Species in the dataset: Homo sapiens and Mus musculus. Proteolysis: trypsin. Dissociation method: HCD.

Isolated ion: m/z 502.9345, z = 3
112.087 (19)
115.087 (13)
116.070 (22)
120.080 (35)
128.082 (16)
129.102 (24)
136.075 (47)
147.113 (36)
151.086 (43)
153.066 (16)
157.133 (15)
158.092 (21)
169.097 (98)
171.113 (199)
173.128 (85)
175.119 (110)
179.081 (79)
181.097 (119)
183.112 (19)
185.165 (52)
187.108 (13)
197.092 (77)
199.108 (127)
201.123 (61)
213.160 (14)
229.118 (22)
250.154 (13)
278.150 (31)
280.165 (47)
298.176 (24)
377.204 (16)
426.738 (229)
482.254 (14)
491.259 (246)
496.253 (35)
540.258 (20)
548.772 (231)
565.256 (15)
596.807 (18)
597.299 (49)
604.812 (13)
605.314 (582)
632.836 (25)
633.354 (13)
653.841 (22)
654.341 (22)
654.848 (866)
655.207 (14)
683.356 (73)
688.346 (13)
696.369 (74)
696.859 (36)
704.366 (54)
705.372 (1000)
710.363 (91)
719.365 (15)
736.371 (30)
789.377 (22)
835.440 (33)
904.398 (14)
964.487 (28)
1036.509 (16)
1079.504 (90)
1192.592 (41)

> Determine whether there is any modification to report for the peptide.
No, none to report.

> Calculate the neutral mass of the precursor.
1505.782 Da, obtained as 3 × (m/z − 1.00728).

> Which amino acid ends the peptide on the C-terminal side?
Residue: arginine (R).

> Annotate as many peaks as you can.
175.119 is y1; 496.253 is y4; 597.299 is y5; 377.204 is y6 2+; 426.738 is y7 2+; 491.259 is y8 2+; 548.772 is y9 2+; 605.314 is y10 2+; 654.848 is y11 2+; 705.372 is y12 2+; 199.108 is b2; 298.176 is b3; 158.092 is y1-NH3; 736.371 is y6-NH3; 835.440 is y7-NH3; 964.487 is y8-NH3; 482.254 is y8-H2O 2+; 1079.504 is y9-NH3; 540.258 is y9-NH3 2+; 1192.592 is y10-NH3; 596.807 is y10-NH3 2+; 696.369 is y12-H2O 2+; 696.859 is y12-NH3 2+; 181.097 is b2-H2O; 280.165 is b3-H2O; 171.113 is a2; 173.128 is internal TV-CO; 183.112 is internal TV-H2O; 185.165 is internal VI-CO; 201.123 is internal TV; 213.160 is internal VI; 229.118 is internal ID; 112.087 is imm. R-NH3; 136.075 is imm. Y

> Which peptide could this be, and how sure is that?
{"PTVIDEVRTGTYR": 0.99}

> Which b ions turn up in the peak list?
b2 and b3.

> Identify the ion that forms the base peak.
m/z 705.372 corresponds to y12 2+, i.e. the last 12 residues (TVIDEVRTGTYR), charge 2+.